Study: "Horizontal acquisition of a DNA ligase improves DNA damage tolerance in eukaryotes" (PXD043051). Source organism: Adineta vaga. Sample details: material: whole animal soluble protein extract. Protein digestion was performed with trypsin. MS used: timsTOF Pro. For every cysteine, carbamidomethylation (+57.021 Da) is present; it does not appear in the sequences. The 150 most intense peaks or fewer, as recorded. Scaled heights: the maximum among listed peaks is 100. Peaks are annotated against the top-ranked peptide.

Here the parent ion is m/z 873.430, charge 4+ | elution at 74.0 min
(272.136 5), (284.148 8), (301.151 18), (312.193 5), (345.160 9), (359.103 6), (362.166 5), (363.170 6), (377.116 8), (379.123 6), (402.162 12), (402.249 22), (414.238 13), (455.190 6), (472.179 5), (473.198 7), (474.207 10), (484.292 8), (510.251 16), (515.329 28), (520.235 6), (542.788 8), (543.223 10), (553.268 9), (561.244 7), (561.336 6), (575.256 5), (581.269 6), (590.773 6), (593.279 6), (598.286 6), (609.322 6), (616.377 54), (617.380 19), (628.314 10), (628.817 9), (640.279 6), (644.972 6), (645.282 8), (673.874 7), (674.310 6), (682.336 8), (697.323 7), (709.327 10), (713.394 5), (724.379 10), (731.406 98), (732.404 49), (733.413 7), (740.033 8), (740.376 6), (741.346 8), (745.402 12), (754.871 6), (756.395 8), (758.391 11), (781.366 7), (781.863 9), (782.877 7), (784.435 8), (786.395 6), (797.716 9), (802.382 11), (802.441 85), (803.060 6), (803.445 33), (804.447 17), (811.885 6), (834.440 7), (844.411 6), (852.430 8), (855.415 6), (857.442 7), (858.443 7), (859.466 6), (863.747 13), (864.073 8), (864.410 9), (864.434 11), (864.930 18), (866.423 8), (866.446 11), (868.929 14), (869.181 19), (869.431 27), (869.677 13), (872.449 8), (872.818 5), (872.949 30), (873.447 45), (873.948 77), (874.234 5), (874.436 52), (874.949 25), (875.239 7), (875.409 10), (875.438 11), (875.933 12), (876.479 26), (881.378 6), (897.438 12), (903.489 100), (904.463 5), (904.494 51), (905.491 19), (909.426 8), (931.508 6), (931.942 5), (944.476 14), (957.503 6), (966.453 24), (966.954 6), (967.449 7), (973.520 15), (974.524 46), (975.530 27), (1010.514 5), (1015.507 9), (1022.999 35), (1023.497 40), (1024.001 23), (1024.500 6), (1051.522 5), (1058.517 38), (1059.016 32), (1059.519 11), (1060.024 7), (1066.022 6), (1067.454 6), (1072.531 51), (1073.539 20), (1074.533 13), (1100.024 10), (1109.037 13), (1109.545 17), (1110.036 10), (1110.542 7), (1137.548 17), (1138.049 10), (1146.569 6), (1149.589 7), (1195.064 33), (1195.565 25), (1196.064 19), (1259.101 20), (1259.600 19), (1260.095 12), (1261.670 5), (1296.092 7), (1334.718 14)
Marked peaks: y2-NH3 (272.14); int(QAT) (301.15); int(TGDQ) (402.16); y3 (402.25); y4 (515.33); y10-H2O++ (542.79); b6 (581.27); b11++ (590.77); y5 (616.38); y5 iso1 (617.38); b13-H2O++ (674.31); b20+++ (682.34); b7 (709.33); y6-H2O (713.39); y6 (731.41); y6 iso1 (732.40); y6 iso2 (733.41); y7-H2O (784.44); y7 (802.44); y7 iso1 (803.45); y7 iso2 (804.45); b16++ (811.89); y17-H2O++ (857.44); y17++ (866.45); precursor-H2O++++ (868.93); precursor-NH3++++ (869.18); precursor-NH3++++ iso1 (869.43); precursor-NH3++++ iso2 (869.68); b9 (881.38); y8 (903.49); y8 iso1 (904.49); y8 iso2 (905.49); y9-NH3 (957.50); b19++ (966.45); b19++ iso1 (966.95); b19++ iso2 (967.45); y9 (974.52); y9 iso1 (975.53); b20++ (1023.00); b20++ iso1 (1023.50); b20++ iso2 (1024.00); b20++ iso3 (1024.50); b21++ (1058.52); b21++ iso1 (1059.02); b21++ iso2 (1059.52); b21++ iso3 (1060.02); b10 (1067.45); b22-H2O++ (1100.02); b22++ (1109.04); b22++ iso1 (1109.55); b23++ (1137.55); b23++ iso1 (1138.05); b24++ (1195.06); b24++ iso1 (1195.57); b24++ iso2 (1196.06); b25++ (1259.10); b25++ iso1 (1259.60); b25++ iso2 (1260.10)
Best hit: AGSDIHQN(+0.98)GWLGQSAVHTAIATGDQATADTLLNR [high, 95%]
Share of listed intensity explained: 56%; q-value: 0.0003; Neutral mass: 3489.691 Da